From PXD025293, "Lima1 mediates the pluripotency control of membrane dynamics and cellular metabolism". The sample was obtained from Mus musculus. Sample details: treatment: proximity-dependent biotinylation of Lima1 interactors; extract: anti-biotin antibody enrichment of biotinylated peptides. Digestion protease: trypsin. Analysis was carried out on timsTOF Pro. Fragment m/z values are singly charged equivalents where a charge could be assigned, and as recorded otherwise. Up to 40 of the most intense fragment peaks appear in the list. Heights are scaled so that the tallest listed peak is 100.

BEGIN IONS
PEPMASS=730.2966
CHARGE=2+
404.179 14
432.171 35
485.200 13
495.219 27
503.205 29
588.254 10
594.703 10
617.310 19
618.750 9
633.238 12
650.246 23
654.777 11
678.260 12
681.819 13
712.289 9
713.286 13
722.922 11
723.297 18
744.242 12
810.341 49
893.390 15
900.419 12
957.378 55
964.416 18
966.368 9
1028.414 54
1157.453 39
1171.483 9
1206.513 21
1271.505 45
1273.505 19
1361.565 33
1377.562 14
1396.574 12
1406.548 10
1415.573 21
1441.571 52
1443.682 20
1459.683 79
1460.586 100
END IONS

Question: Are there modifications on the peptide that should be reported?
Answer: Yes, as follows: oxidation on M6 and oxidation on M9.

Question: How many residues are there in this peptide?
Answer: 12 residues in total.

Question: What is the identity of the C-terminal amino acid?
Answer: Lysine, K.

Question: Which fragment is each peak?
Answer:
495.219  y(4)
810.341  y(6) +EW
957.378  y(7) +M(ox)
1028.414  y(8) +A
1157.453  y(9) +E
1271.505  y(10) +N
432.171  b(4)
503.205  b(5) +A
650.246  b(6) +M(ox)
964.416  y(8)-CH4SO
678.260  y(11)-NH3 2+
485.200  b(5)-H2O
404.179  a(4)

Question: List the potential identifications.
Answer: STNEAM(ox)EWM(ox)NSK
How sure: 99%

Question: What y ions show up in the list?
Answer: y4, y6, y7, y8, y9 and y10.

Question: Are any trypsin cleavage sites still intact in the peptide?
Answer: No missed cleavages.

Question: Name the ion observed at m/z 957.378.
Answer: m/z 957.378 is assigned as y(7), that is, the last 7 residues (MEWMNSK), charge 1+.

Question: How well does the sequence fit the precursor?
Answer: The calculated m/z is 730.2950, so the error is +2.1 ppm.